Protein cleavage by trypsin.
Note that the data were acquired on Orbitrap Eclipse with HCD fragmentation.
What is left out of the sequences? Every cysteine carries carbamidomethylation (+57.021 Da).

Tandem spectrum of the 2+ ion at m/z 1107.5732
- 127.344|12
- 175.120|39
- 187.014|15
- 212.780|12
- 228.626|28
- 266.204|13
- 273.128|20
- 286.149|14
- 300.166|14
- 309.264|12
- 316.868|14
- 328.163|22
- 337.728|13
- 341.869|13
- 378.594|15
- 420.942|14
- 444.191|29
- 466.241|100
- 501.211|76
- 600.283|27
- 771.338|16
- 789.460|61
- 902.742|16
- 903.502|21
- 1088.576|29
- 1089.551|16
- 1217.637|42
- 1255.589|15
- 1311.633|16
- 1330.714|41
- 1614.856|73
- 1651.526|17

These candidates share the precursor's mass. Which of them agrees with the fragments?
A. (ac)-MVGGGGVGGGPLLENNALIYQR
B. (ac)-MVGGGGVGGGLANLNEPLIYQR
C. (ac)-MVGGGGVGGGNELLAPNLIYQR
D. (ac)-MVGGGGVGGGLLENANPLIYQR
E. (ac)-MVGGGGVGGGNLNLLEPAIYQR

It's D: (ac)-MVGGGGVGGGLLENANPLIYQR.

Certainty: very high, 99%
Annotation:
175.12: y1
466.24: y3
789.46: y6
903.50: y7
1088.58: y9
1217.64: y10
1330.71: y11
1614.86: y15
273.13: b2
444.19: b5
501.21: b6
600.28: b7
771.34: b10
1311.63: b15
286.15: y2-NH3